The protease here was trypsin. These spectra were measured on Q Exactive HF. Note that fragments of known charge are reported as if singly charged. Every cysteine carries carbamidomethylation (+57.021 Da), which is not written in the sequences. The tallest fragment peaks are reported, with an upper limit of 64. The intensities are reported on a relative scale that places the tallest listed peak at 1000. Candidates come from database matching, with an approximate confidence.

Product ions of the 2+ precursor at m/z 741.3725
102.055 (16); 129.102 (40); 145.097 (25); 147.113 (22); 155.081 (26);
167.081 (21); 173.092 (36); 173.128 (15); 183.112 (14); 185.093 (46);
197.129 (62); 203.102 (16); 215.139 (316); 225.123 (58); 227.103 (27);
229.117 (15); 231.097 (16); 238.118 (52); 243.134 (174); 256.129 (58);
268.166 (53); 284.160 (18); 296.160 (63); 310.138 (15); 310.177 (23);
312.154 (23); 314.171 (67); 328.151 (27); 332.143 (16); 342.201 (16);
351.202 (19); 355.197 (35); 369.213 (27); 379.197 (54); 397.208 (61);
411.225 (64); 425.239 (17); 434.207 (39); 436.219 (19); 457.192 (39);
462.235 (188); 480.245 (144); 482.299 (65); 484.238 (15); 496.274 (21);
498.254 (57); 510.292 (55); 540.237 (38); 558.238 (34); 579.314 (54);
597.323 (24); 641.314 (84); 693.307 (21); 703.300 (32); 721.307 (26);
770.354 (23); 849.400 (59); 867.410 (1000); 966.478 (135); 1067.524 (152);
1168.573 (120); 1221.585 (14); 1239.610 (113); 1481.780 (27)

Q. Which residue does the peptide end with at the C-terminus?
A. K, lysine.

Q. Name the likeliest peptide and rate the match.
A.
1. ELATTVPETETYK - 99%

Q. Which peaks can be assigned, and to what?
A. 102.055: a_1 | 129.102: y_1-H2O | 145.097: internal-AT-CO | 147.113: y_1 | 155.081: internal-AT-H2O | 173.092: internal-AT | 185.093: internal-TT-H2O | 197.129: internal-VP | 203.102: internal-TT | 215.139: a_2 | 225.123: b_2-H2O | 227.103: internal-PE | 231.097: internal-ET | 243.134: b_2 | 296.160: b_3-H2O | 310.138: internal-PET-H2O | 310.177: y_2 | 314.171: b_3 | 328.151: internal-PET | 332.143: internal-TET | 397.208: b_4-H2O | 411.225: y_3 | 434.207: y_7 2+ | 457.192: internal-PETE | 498.254: b_5-H2O | 558.238: internal-PETET | 597.323: b_6-H2O | 641.314: y_5 | 721.307: internal-PETETY | 770.354: y_6 | 849.400: y_7-H2O | 867.410: y_7 | 966.478: y_8 | 1067.524: y_9 | 1168.573: y_10 | 1239.610: y_11

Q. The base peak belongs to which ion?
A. The peak at m/z 867.410 is assigned to y_7, which represents the last 7 residues (PETETYK), charge 1+.

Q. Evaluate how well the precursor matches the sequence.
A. theoretical_mz=741.3721; error=+0.5 ppm.